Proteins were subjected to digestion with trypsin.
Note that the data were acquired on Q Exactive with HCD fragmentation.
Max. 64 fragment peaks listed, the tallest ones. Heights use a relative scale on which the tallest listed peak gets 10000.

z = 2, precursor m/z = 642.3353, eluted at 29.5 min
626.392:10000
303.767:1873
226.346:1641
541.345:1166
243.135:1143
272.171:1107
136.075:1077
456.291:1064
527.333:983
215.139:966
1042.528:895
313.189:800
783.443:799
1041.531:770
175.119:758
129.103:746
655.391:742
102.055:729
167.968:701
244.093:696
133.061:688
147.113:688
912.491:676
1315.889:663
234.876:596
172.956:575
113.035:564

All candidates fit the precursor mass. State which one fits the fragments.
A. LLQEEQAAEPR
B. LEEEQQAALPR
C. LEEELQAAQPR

B, which is LEEEQQAALPR.

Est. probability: 0.99
Labelled peaks: 243.135 is b2, 272.171 is y2, 456.291 is y4, 527.333 is y5, 215.139 is a2, 1042.528 is y9 M+1, 783.443 is y7, 1041.531 is y9, 175.119 is y1, 655.391 is y6, 102.055 is E immonium, 912.491 is y8